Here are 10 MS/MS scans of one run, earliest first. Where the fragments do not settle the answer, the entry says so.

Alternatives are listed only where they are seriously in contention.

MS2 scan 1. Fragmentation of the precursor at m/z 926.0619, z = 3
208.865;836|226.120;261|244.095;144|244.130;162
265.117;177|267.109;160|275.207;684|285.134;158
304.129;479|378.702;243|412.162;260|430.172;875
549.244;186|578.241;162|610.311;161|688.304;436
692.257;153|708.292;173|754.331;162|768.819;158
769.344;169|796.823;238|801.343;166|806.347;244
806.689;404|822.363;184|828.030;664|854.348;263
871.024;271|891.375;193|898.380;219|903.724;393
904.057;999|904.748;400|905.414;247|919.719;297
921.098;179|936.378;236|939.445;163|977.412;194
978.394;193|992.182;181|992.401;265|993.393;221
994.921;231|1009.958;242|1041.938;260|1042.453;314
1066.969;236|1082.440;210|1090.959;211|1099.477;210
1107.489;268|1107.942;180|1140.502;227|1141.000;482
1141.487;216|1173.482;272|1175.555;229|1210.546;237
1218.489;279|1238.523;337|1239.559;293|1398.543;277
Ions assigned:
| m/z | ion |
|---|---|
| 275.207 | y(2) +KK |
| 610.311 | y(5) +YGD |
| 688.304 | y(11)^2 |
| 891.375 | y(14)^2 +YQD |
| 977.412 | y(16)^2 +GD |
| 430.172 | b(3) +YEH |
| 692.257 | b(5) +FD |
| 992.401 | b(8) +KGD |
| 578.241 | b(9)^2 +Y |
| 1398.543 | b(11) +QD |
| 796.823 | b(13)^2 +HG |
| 1082.440 | b(17)^2 |
| 801.343 | y(13)-NH3^2 |
| 412.162 | b(3)-H2O |
| 265.117 | a(2) |
| 903.724 | precursor-CH4SO^3 |
| 904.057 | precursor-CH4SO^3 M+1 |
Peptide: YEHFDKGDYQDHGNYFM(+15.99)YGDKK isolated at M+3, good, 90%
Mods: oxidation on M17
Calculated mass: 2772.1551 Da
Protein match: Uncharacterized protein (pdam_00012809, A0A3M6T7Y9)
Observed mass: 2775.164 Da (M+3 peak)

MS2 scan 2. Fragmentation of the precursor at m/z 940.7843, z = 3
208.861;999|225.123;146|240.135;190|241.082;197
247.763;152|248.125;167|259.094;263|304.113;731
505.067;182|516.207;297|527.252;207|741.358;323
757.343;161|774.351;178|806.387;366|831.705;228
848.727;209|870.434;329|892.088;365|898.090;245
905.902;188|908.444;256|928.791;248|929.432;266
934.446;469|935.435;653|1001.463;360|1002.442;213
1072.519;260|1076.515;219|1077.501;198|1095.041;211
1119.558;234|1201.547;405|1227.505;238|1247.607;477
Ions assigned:
| m/z | ion |
|---|---|
| 527.252 | y(4) |
| 806.387 | y(7) +HAA |
| 1119.558 | y(10) +EAL |
| 1247.607 | y(11) +Q |
| 516.207 | b(4) |
| 757.343 | b(6) +QL |
| 870.434 | b(7) +L |
| 1001.463 | b(8) +M |
| 1072.519 | b(9) +A |
| 1201.547 | b(10) +E |
| 934.446 | precursor-H2O^3 |
Peptide: ERDDQLLMAENEKQEALHAAHNEK isolated at M+1, good, 85%
Mods: none
Calculated mass: 2818.3304 Da
Protein match: Rootletin-like coiled-coil domain-containing protein (pdam_00009995, A0A3M6V0K0)
Observed mass: 2819.331 Da (M+1 peak)

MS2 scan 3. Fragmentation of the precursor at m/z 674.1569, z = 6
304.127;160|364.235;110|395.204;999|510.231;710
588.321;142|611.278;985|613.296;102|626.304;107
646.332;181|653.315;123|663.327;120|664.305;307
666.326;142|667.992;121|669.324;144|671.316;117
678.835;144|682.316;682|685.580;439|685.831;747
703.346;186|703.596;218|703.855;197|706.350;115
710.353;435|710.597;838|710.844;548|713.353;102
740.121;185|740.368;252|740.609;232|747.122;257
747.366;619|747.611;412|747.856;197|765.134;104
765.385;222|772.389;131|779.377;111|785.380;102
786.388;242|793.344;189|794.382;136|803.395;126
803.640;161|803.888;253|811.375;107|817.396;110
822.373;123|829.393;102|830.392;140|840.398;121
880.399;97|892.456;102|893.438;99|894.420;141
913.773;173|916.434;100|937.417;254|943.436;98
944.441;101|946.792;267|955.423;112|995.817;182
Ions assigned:
| m/z | ion |
|---|---|
| 395.204 | y(3) +YGR |
| 510.231 | y(4) +D |
| 611.278 | y(5) +T |
| 682.316 | y(6) +A |
| 955.423 | y(9) +GSE |
| 916.434 | y(16)^2 |
| 364.235 | b(3) +HLI |
| 765.385 | b(7) |
| 894.420 | b(8) +E |
| 626.304 | b(11)^2 +NKD |
| 779.377 | b(21)^3 |
| 913.773 | b(24)^3 +HHE |
| 946.792 | b(25)^3 +V |
| 995.817 | b(26)^3 +F |
| 664.305 | y(6)-H2O |
| 793.344 | y(7)-H2O |
| 943.436 | y(17)-NH3^2 |
| 710.353 | b(13)-NH3^2 |
Peptide: HLIQSADENKDGKLSEEEIAQHHEVFVGSEATDYGR isolated at M+1, good, 85%
Mods: none
Calculated mass: 4037.8991 Da
Protein match: Reticulocalbin-3 (PMEA_00022152, A0AAU9VVY2)
Observed mass: 4038.898 Da (M+1 peak)

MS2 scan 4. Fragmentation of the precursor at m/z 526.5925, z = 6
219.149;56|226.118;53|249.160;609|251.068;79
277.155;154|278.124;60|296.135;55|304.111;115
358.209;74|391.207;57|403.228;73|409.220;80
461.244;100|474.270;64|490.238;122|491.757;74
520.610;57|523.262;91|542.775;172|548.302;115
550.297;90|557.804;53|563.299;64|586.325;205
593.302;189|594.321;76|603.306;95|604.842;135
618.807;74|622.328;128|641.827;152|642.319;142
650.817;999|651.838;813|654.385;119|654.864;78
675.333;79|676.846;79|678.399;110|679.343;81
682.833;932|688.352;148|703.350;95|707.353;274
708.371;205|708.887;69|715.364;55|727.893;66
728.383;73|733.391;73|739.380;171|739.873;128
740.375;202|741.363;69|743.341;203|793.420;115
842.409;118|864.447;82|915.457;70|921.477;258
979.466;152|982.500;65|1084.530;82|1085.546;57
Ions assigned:
| m/z | ion |
|---|---|
| 403.228 | y(3) +VER |
| 474.270 | y(4) +A |
| 603.306 | y(5) +E |
| 740.375 | y(6) +H |
| 982.500 | y(8) +NK |
| 491.757 | y(8)^2 |
| 548.302 | y(9)^2 +L |
| 604.842 | y(10)^2 +L |
| 654.385 | y(11)^2 +V |
| 727.893 | y(12)^2 +M(+15.99) |
| 864.447 | y(15)^2 +N(+0.98)SA |
| 296.135 | b(3) +AHS |
| 409.220 | b(4) +L |
| 278.124 | b(3)-H2O |
| 391.207 | b(4)-H2O |
| 707.353 | b(7)-H2O |
| 523.262 | precursor-H2O^6 |
Peptide: AHSLQSTDYGHDLN(+0.98)SAM(+15.99)VLLNKHEAVER isolated at M+2, fair, 70% / AHSLQSTDYGHDLNSAM(+15.99)VLLNKHEAVER isolated at M+3, speculative, 20%
The extra dalton could be deamidation or an isotope peak.
Observed mass: 3153.511 Da (M+2 peak)

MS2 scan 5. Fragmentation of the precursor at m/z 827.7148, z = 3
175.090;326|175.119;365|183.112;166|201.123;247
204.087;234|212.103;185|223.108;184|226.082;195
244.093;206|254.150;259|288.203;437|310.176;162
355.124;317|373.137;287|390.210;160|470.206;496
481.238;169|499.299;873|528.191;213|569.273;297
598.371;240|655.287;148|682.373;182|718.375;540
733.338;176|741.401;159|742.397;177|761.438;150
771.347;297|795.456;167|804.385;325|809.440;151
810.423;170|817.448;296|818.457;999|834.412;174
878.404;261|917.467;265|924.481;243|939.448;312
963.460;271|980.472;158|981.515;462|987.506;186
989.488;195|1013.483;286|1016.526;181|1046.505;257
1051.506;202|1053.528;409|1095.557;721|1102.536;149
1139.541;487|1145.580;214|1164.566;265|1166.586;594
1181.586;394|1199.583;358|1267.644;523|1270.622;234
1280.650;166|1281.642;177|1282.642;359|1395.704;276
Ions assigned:
| m/z | ion |
|---|---|
| 175.119 | y(1) +R |
| 390.210 | y(3) +TN |
| 733.338 | y(6) +EVD |
| 804.385 | y(7) +A |
| 917.467 | y(8) +I |
| 1016.526 | y(9) +V |
| 1145.580 | y(10) +E |
| 1282.642 | y(11) +H |
| 1395.704 | y(12) +L |
| 939.448 | y(16)^2 |
| 1046.505 | y(18)^2 +DV |
| 1139.541 | y(20)^2 +GE |
| 980.472 | y(17)-NH3^2 |
| 175.090 | a(2) |
Peptide: AMGEDVSEEHLHEVIAEVDTNR isolated at M+1, firm, 99%
Mods: none
Calculated mass: 2479.1285 Da
Observed mass: 2480.123 Da (M+1 peak)

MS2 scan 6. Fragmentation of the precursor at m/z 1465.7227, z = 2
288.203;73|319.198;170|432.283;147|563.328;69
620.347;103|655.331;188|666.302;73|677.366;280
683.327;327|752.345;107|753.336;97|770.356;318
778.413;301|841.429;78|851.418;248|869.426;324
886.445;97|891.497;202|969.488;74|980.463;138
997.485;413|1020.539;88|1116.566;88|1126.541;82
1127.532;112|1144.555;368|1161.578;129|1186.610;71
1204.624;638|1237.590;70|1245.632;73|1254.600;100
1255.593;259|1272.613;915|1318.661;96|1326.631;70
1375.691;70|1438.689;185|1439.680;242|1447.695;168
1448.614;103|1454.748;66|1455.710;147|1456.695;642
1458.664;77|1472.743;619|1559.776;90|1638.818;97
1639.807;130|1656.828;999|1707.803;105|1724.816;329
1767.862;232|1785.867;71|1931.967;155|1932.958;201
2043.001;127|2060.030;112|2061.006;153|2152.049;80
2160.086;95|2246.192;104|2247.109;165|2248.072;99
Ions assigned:
| m/z | ion |
|---|---|
| 319.198 | y(3) +TAK |
| 432.283 | y(4) +L |
| 563.328 | y(5) +M |
| 620.347 | y(6) +G |
| 677.366 | y(7) +G |
| 778.413 | y(8) +T |
| 891.497 | y(9) +L |
| 1020.539 | y(10) +E |
| 1204.624 | y(12) +PS |
| 1318.661 | y(13) +N |
| 1375.691 | y(14) +G |
| 1472.743 | y(15) +P |
| 1559.776 | y(16) +S |
| 1656.828 | y(17) +P |
| 1931.967 | y(19) +FQ |
| 2060.030 | y(20) +Q |
| 683.327 | b(6) |
| 770.356 | b(7) +S |
| 869.426 | b(8) +V |
| 997.485 | b(9) +Q |
| 1144.555 | b(10) +F |
| 1272.613 | b(11) +Q |
| 1456.695 | b(13) +PS |
| 1724.816 | b(16) +PGN |
| 1126.541 | b(21)^2 |
| 1186.610 | y(12)-H2O |
| 1638.818 | y(17)-H2O |
| 1639.807 | y(17)-NH3 |
| 1767.862 | y(18)-NH3 |
| 2043.001 | y(20)-NH3 |
| 666.302 | b(6)-NH3 |
| 752.345 | b(7)-H2O |
| 753.336 | b(7)-NH3 |
| 851.418 | b(8)-H2O |
| 980.463 | b(9)-NH3 |
| 1127.532 | b(10)-NH3 |
| 1254.600 | b(11)-H2O |
| 1255.593 | b(11)-NH3 |
| 1438.689 | b(13)-H2O |
| 1439.680 | b(13)-NH3 |
| 1707.803 | b(16)-NH3 |
| 655.331 | a(6) |
| 841.429 | a(8) |
| 969.488 | a(9) |
| 1116.566 | a(10) |
| 1455.710 | precursor-H2O^2 |
| 1932.958 | y(19) M+1 |
Peptide: FLNNGHSVQFQPSPGNPSELTGGMLTAK isolated at M+2, firm, 99%
Mods: none
Calculated mass: 2927.4236 Da
Observed mass: 2929.431 Da (M+2 peak)

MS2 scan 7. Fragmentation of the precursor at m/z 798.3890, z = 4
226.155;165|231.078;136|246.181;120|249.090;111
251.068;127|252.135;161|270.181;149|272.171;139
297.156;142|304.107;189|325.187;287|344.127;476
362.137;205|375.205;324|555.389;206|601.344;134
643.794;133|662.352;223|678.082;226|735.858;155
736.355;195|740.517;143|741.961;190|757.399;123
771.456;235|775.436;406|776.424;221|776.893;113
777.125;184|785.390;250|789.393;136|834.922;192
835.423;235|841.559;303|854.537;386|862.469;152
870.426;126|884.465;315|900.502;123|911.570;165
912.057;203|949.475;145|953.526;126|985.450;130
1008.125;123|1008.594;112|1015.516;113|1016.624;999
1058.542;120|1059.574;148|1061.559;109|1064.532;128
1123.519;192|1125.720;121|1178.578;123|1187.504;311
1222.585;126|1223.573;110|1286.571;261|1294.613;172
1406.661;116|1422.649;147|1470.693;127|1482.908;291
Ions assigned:
| m/z | ion |
|---|---|
| 375.205 | y(3) +PMK |
| 870.426 | y(7) |
| 985.450 | y(8) +D |
| 1187.504 | y(10) +SD |
| 1286.571 | y(11) +V |
| 643.794 | y(11)^2 |
| 1470.693 | y(13) +AI |
| 735.858 | y(13)^2 |
| 785.390 | y(14)^2 +V |
| 834.922 | y(15)^2 +V |
| 884.465 | y(16)^2 +V |
| 662.352 | b(6) |
| 775.436 | b(7) +L |
| 862.469 | b(8) +S |
| 1064.532 | b(10) +SD |
| 1178.578 | b(11) +N |
| 1422.649 | b(13) +DE |
| 1123.519 | y(10)-CH4SO |
| 1222.585 | y(11)-CH4SO |
| 270.181 | internal VVA |
| 736.355 | y(13)^2 M+1 |
| 835.423 | y(15)^2 M+1 |
Peptide: KLDTFGLSSDNDEVVVAIVSDDGM(+15.99)KYPMK isolated at M+1, good, 95% / KLDTFGLSSDNDEVVVAIVSDDGMKYPM(+15.99)K isolated at M+1, speculative, 5%
The fragments leave the site open.
Mods: oxidation on M24
Calculated mass: 3188.5257 Da
Observed mass: 3189.527 Da (M+1 peak)

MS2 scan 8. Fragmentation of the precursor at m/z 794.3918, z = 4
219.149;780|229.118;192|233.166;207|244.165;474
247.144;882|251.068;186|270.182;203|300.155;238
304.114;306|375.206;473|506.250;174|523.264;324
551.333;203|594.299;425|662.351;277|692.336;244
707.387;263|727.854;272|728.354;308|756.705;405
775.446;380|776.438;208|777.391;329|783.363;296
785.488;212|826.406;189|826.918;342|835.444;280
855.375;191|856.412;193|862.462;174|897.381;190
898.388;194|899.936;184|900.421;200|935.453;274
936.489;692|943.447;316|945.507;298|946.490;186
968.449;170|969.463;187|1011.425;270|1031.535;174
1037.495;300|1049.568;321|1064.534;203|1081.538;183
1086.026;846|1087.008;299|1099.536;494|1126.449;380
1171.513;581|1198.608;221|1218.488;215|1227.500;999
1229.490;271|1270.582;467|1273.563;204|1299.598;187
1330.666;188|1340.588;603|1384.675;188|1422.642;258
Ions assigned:
| m/z | ion |
|---|---|
| 375.206 | y(3) +PMK |
| 969.463 | y(8) |
| 1171.513 | y(10) +SD |
| 1270.582 | y(11) +V |
| 692.336 | y(12)^2 +I |
| 727.854 | y(13)^2 +A |
| 777.391 | y(14)^2 +V |
| 826.918 | y(15)^2 +V |
| 662.351 | b(6) |
| 862.462 | b(8) +LS |
| 1064.534 | b(10) +SD |
| 1422.642 | b(13) +NDE |
| 270.182 | internal VVA |
| 728.354 | y(13)^2 M+1 |
Peptide: KLDTFGLSSDNDEVVVAIVSDDGMKYPMK isolated at M+1, good, 90%
Mods: none
Calculated mass: 3172.5308 Da
Observed mass: 3173.538 Da (M+1 peak)

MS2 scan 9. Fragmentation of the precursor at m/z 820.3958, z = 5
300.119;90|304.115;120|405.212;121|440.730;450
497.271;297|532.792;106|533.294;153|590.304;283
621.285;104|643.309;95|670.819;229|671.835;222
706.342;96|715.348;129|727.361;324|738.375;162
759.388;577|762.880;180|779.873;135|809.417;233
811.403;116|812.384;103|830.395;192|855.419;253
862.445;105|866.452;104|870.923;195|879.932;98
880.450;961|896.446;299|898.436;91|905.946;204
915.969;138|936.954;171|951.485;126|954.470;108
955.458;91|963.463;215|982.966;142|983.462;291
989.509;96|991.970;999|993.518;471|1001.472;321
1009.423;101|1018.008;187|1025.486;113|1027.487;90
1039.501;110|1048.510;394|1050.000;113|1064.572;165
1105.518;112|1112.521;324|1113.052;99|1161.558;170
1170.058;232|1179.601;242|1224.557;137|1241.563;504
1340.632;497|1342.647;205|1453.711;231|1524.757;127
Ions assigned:
| m/z | ion |
|---|---|
| 533.294 | y(5) |
| 759.388 | y(7) +PE |
| 896.446 | y(8) +H |
| 1025.486 | y(9) +E |
| 1112.521 | y(10) +S |
| 1241.563 | y(11) +E |
| 621.285 | y(11)^2 |
| 1340.632 | y(12) +V |
| 670.819 | y(12)^2 |
| 1453.711 | y(13) +L |
| 727.361 | y(13)^2 |
| 1524.757 | y(14) +A |
| 762.880 | y(14)^2 |
| 855.419 | y(16)^2 +AN |
| 905.946 | y(17)^2 +T |
| 963.463 | y(18)^2 +D |
| 991.970 | y(19)^2 +G |
| 1048.510 | y(20)^2 +L |
| 1170.058 | y(22)^2 +NE |
| 738.375 | b(6) |
| 809.417 | b(7) +A |
| 405.212 | b(7)^2 |
| 880.450 | b(8) +A |
| 440.730 | b(8)^2 |
| 497.271 | b(9)^2 +I |
| 1064.572 | b(10) +A |
| 532.792 | b(10)^2 |
| 1179.601 | b(11) +D |
| 590.304 | b(11)^2 |
| 671.835 | b(12)^2 +Y |
| 715.348 | b(13)^2 +S |
| 779.873 | b(14)^2 +E |
| 830.395 | b(15)^2 +T |
| 879.932 | b(16)^2 +V |
| 936.954 | b(17)^2 +N |
| 1001.472 | b(18)^2 +E |
| 982.966 | y(19)-H2O^2 |
| 983.462 | y(19)-NH3^2 |
| 1039.501 | y(20)-H2O^2 |
| 862.445 | b(8)-H2O |
| 706.342 | b(13)-H2O^2 |
| 870.923 | b(16)-H2O^2 |
Peptide: KHETLEAAIADYSETVNELGDTANALVESEHPESEAVK isolated at M+1, firm, 99%
Mods: none
Calculated mass: 4095.9397 Da
Observed mass: 4096.943 Da (M+1 peak)

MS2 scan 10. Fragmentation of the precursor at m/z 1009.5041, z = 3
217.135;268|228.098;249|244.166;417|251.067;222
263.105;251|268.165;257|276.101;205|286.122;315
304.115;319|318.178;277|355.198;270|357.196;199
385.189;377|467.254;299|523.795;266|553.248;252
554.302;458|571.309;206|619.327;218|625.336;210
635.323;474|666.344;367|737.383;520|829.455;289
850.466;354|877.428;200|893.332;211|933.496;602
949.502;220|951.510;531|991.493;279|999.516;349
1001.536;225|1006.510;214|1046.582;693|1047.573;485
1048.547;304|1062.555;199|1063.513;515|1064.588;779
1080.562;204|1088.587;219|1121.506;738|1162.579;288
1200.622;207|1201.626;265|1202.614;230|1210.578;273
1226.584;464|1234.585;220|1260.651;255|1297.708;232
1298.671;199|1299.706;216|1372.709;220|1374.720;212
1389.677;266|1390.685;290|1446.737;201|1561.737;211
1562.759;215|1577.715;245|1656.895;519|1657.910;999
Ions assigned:
| m/z | ion |
|---|---|
| 318.178 | y(3) +NGK |
| 635.323 | y(6) +GM(+15.99)L |
| 877.428 | y(8) +EI |
| 1063.513 | y(10) +GE |
| 1226.584 | y(11) +Y |
| 1577.715 | y(14) +STY |
| 553.248 | b(5) |
| 666.344 | b(6) +L |
| 737.383 | b(7) +A |
| 850.466 | b(8) +L |
| 951.510 | b(9) +T |
| 1064.588 | b(10) +L |
| 999.516 | y(10)-CH4SO |
| 1162.579 | y(11)-CH4SO |
| 933.496 | b(9)-H2O |
| 467.254 | b(9)-H2O^2 |
| 1046.582 | b(10)-H2O |
| 1047.573 | b(10)-NH3 |
| 523.795 | b(10)-H2O^2 |
| 1201.626 | b(12)-NH3 |
| 268.165 | internal LPG |
| 286.122 | internal PGM |
| 385.189 | internal PGMV |
Peptide: HAMNVLALTLPGMVSTYYGEEIGM(+15.99)LNGK isolated at M+1, good, 90%
Mods: oxidation on M24
Calculated mass: 3024.4759 Da
Observed mass: 3025.490 Da (M+1 peak)

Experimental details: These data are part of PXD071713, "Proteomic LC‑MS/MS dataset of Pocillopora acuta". Sample origin: Pocillopora acuta. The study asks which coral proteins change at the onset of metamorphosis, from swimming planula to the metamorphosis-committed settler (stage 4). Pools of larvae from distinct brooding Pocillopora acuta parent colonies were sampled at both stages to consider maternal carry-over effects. Experimental condition: material: whole larvae (pool of 10); time: planula larva. The proteins underwent trypsin digestion. Spectra were recorded on Q Exactive HF using HCD fragmentation.